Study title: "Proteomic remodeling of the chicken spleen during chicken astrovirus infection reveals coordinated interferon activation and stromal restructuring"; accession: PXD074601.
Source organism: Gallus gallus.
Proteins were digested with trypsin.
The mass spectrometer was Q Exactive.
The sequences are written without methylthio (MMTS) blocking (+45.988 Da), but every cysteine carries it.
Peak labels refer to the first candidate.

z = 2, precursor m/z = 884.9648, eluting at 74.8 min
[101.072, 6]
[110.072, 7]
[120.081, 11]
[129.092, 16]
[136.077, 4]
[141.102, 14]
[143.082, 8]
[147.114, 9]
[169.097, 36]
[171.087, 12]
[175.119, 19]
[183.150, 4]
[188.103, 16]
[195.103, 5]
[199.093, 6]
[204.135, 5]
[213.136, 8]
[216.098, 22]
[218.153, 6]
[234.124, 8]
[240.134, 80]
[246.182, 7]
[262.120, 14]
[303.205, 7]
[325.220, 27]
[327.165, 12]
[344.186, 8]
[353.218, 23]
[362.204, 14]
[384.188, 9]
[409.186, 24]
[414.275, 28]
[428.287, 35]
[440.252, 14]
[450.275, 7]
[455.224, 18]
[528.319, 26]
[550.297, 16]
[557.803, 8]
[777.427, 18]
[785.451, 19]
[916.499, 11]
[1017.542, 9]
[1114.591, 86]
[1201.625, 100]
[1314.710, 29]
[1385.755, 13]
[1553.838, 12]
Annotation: y(1) +K at 147.114; y(2) +V at 246.182; y(4) +PA at 414.275; y(5) +N at 528.319; y(8) +GTV at 785.451; y(9) +M at 916.499; y(10) +T at 1017.542; y(11) +P at 1114.591; y(11)++ at 557.803; y(12) +S at 1201.625; y(13) +I at 1314.710; y(14) +A at 1385.755; y(16) +PA at 1553.838; y(16)++ at 777.427; b(2) +NT at 216.098; b(4) +PA at 384.188; b(5) +A at 455.224; b(6)-H2O at 550.297; a(2) at 188.103; int. PA-CO at 141.102; int. AA at 143.082; int. PA at 169.097; int. PAA at 240.134; int. PAAI at 353.218; int. PAAIS at 440.252
Likeliest peptide: NTPAAISPTMGTVNPAVK
Certainty: high
Could also be: none
PTMs: none; Chemical formula: C76H129N21O25S; Calculated monoisotopic mass: 1767.9189 Da; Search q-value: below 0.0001; Species: Gallus gallus